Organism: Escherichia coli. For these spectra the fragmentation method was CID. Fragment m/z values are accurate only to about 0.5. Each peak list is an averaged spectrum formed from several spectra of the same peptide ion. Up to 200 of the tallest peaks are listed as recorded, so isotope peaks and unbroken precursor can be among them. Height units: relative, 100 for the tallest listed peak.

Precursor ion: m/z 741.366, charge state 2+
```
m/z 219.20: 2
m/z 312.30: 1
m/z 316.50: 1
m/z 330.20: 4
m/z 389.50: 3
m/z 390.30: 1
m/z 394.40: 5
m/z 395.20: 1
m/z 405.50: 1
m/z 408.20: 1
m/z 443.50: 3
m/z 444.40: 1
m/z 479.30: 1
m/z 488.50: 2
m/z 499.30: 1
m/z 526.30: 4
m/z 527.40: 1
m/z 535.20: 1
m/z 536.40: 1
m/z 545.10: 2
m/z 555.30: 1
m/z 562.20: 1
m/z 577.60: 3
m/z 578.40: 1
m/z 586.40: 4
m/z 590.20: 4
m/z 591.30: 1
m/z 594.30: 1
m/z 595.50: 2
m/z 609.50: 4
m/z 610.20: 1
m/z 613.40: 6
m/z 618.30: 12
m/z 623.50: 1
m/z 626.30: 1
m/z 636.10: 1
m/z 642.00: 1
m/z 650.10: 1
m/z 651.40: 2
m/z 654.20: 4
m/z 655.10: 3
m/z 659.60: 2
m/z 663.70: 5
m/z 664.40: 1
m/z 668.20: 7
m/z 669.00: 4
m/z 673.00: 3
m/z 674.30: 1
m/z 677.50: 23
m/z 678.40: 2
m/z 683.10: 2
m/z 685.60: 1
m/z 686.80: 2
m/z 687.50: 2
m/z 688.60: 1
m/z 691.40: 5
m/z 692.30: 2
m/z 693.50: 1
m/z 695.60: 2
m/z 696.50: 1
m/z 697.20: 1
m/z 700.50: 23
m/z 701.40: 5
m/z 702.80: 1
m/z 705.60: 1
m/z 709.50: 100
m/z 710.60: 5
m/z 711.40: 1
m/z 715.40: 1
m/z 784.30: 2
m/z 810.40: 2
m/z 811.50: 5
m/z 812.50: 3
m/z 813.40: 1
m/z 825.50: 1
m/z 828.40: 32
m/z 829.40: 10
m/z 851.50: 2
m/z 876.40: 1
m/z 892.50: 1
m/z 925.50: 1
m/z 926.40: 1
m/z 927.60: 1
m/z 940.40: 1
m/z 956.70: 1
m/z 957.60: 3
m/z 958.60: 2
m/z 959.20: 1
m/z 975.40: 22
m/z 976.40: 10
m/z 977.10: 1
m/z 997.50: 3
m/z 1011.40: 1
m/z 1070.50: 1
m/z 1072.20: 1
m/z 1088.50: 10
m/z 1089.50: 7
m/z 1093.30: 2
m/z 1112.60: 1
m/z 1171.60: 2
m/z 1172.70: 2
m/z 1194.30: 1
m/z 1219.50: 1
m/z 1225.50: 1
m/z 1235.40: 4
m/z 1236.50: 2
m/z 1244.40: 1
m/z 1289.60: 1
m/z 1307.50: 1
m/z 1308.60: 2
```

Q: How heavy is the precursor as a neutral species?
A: 1480.717 Da. Working: subtract the proton mass 1.00728 from the m/z, then multiply by 2.

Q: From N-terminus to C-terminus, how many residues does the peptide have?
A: Length: 12 residues.

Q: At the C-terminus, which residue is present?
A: Arginine [R].

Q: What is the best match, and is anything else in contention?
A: M(ox)VM(ox)LFTNSHTIR
Confidence in the match: confident

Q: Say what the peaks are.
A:
mz,ion
526.30,y4
527.40,y4 13C
613.40,y5
618.30,y10^2
654.20,b5
828.40,y7
829.40,y7 13C
975.40,y8
976.40,y8 13C
1088.50,y9
1089.50,y9 13C

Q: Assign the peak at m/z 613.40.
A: At m/z 613.40: y5, corresponding to the last 5 residues (SHTIR), charge 1+.

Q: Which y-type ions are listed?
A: y4, y5, y7, y8, y9 and y10.